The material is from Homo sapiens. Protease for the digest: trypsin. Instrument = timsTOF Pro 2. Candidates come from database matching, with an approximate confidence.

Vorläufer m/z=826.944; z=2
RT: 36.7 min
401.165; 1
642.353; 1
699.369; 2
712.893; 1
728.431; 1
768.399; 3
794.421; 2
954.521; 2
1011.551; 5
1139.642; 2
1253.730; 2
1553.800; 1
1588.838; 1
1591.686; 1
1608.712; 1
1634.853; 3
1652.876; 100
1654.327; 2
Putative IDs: {"VEGDLKGPEADIKGPK": "90%"}
Bond coverage: 7 of 15; Protein match: Neuroblast differentiation-associated protein AHNAK (AHNAK, Q09666); Species: Homo sapiens; Neutral mass: 1651.873 Da; Residues the ladder does not order: G3-D4, P8-E9, A10-K16
Explained peaks: b4 at 401.165; b6 at 642.353; b7 at 699.369; y14^2 at 712.893; y7 at 728.431; y15-H2O^2 at 768.399; y9 at 954.521; y10 at 1011.551; y11 at 1139.642; y15 at 1553.800